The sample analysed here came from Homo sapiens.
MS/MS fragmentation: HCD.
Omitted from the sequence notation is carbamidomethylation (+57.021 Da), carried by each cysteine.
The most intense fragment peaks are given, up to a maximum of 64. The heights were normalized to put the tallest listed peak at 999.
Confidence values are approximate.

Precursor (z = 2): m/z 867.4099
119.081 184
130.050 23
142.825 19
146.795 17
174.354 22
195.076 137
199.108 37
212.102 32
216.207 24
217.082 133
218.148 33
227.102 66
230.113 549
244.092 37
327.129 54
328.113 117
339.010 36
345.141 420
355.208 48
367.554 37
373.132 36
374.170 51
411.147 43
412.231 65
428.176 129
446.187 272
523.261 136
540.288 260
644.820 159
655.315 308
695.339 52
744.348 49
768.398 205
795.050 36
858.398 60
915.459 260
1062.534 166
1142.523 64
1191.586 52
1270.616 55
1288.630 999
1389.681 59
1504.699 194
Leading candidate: TQDTPEFFIDQGHAK [99%]
Modifications: none
Monoisotopic mass: 1732.8057 Da
Error: -0.2 ppm
Explained intensity: 88%
Bonds covered: 12 of 14
Organism: Homo sapiens
Measured neutral mass: 1732.805 Da
Fragment assignments:
119.081 184 ?
130.050 23 ?
142.825 19 ?
146.795 17 ?
174.354 22 ?
195.076 137 ?
199.108 37 int(TP)
212.102 32 b2-H2O
216.207 24 ?
217.082 133 int(DT)
218.148 33 y2
227.102 66 int(PE)
230.113 549 b2
244.092 37 int(QD)
327.129 54 b3-H2O
328.113 117 b3-NH3
339.010 36 ?
345.141 420 b3
355.208 48 y3
367.554 37 ?
373.132 36 ?
374.170 51 int(PEF)
411.147 43 ?
412.231 65 y4
428.176 129 b4-H2O
446.187 272 b4
523.261 136 y5-NH3
540.288 260 y5
644.820 159 y11²⁺
655.315 308 y6
695.339 52 y12²⁺
744.348 49 y13-NH3²⁺
768.398 205 y7
795.050 36 ?
858.398 60 parent-H2O²⁺
915.459 260 y8
1062.534 166 y9
1142.523 64 ?
1191.586 52 y10
1270.616 55 y11-H2O
1288.630 999 y11
1389.681 59 y12
1504.699 194 y13